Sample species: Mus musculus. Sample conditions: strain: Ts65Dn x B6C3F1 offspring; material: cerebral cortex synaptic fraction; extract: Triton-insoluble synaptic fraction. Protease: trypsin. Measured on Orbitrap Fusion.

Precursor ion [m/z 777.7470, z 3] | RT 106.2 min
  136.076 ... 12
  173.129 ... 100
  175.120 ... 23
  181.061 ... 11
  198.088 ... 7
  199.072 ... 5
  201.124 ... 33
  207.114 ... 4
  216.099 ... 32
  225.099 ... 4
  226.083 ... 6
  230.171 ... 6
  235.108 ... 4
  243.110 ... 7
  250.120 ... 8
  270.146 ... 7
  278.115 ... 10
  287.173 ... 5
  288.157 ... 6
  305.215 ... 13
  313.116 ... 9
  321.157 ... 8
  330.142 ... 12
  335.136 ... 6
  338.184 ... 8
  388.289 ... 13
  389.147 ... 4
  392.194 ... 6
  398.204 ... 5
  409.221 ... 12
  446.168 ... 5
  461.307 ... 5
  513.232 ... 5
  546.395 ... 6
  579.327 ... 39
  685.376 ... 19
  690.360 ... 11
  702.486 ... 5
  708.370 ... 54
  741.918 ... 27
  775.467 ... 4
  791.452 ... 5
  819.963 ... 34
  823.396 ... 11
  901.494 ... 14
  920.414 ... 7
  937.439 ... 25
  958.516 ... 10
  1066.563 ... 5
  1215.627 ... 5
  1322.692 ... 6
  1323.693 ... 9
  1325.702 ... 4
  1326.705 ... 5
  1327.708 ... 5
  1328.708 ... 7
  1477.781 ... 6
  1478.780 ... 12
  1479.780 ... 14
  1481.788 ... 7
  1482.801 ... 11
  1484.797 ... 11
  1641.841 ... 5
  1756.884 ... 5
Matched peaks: 175.120 y1 +R | 338.184 y2 +Y | 409.221 y3 +A | 579.327 y5 +GI | 708.370 y6 +E | 823.396 y7 +D | 937.439 y8 +N | 685.376 y9 2+ +K[TMTpro] | 741.918 y10 2+ +L | 791.452 y11 2+ +V | 819.963 y12 2+ +G | 901.494 y13 2+ +Y | 958.516 y14 2+ +N | 201.124 b2 +SL | 288.157 b3 +S | 321.157 y2-NH3 | 392.194 y3-NH3 | 690.360 y6-H2O | 920.414 y8-NH3 | 270.146 b3-H2O | 398.204 b4-H2O | 513.232 b5-NH3 | 173.129 a2 | 198.088 internal SQ-H2O | 207.114 internal AY-CO | 216.099 internal SQ | 235.108 internal AY | 243.110 internal QN | 250.120 internal NY-CO | 278.115 internal NY | 330.142 internal SQN | 335.136 internal NYG | 546.395 internal LK[TMTpro] | 702.486 internal GVLK[TMTpro] | 775.467 internal LK[TMTpro]ND | 136.076 immonium Y | 305.215 tag ion
Top candidate: SLSQNYGVLK[TMTpro]NDEGIAYR (very high)
Molecular formula: C96[13C]7H164N26[15N]2O33
Monoisotopic mass: 2330.2191 Da
Cleavages seen: 15 of 17
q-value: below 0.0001
Source protein: Peroxiredoxin-2 (Prdx2, Q61171)
Taxon: Mus musculus
Order not shown by the fragments: S1-L2, G14-I15